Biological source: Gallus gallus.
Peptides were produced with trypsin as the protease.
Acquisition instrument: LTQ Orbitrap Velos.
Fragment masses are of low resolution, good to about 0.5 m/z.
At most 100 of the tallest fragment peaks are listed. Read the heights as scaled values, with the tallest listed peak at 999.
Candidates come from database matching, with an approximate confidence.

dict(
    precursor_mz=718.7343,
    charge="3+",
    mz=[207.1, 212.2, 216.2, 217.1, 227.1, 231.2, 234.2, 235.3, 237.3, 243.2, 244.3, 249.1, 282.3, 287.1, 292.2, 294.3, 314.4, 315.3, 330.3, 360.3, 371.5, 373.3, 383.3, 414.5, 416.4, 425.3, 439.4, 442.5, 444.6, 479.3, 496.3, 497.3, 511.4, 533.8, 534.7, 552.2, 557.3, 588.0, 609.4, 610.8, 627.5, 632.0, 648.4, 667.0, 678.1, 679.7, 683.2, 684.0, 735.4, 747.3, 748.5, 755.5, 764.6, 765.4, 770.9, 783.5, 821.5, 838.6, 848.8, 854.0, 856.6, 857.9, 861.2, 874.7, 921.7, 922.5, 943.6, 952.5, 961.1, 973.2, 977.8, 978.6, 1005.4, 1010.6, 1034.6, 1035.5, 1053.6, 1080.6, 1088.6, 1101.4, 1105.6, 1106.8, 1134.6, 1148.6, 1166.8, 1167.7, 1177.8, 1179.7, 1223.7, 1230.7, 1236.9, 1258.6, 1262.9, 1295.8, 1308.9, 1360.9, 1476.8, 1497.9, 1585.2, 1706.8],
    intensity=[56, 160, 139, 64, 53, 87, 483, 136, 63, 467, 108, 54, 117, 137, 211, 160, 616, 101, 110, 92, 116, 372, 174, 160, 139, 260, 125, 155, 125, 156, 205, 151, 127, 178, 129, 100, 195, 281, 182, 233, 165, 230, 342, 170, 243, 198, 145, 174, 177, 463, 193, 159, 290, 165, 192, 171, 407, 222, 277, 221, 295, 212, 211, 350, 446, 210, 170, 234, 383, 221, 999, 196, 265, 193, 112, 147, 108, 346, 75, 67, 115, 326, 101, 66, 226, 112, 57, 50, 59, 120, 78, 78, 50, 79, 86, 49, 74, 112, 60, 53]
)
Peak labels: 234.2 y2 +SK; 648.4 y6; 735.4 y7 +S; 1106.8 y10 +EQN; 1262.9 y11 +R; 632.0 y11²⁺; 764.6 y13²⁺ +KH; 856.6 y15²⁺ +AL; 314.4 b3 +TVL; 627.5 b6 +EAL; 755.5 b7 +K; 1177.8 b10 +HRE; 854.0 b15²⁺; 961.1 b17²⁺ +TL; 330.3 y3-NH3; 1088.6 y10-H2O; 874.7 b8-H2O; 425.3 b4-H2O or y8²⁺; 977.8 y17²⁺ or y9
Candidate: TVLEALKHREQNSSLTLSK, 99%
Modifications: none
Monoisotopic mass: 2153.1804 Da
Mass error: +0.3 ppm
Neutral mass: 2153.181 Da